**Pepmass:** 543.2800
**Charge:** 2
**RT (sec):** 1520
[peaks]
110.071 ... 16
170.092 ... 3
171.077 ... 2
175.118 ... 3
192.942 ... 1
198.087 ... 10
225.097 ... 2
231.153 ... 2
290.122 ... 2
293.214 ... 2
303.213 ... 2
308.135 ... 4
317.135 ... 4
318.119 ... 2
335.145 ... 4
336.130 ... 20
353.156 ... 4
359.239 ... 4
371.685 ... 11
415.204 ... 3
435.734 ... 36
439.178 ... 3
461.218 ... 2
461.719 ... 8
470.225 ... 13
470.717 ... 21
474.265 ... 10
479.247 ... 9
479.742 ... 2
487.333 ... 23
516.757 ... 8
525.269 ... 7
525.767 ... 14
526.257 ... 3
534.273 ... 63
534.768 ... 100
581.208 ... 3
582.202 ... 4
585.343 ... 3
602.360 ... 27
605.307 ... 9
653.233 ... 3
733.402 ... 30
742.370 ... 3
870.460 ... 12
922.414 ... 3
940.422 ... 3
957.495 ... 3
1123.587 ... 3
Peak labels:
- 110.071: immonium H
- 198.087: b2-H2O+
- 225.097: SH internal
- 303.213: y2+
- 335.145: b3-H2O+
- 336.130: b3-NH3+
- 353.156: b3+
- 435.734: y7++
- 461.218: b8-H2O++
- 470.225: b8++
- 479.247: y8++
- 487.333: y4+
- 534.273: precursor-H2O++
- 534.768: precursor-NH3++
- 581.208: b5-H2O+
- 582.202: b5-NH3+
- 602.360: y5+
- 653.233: b6-NH3+
- 733.402: y6+
- 870.460: y7+
- 922.414: b8-NH3+
- 957.495: y8+
Suggested sequence: QSHMDALRK
Estimated confidence: 99%
Mods: none
Elemental formula: C44H76N16O14S
Theoretical neutral mass: 1084.5448 Da
Precursor error: +0.6 ppm
Intensity explained: 73%
Bond coverage: 7 of 8
Precursor neutral mass: 1084.545 Da

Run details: Taxonomy: Homo sapiens. Tandem mass spectra were obtained by HCD.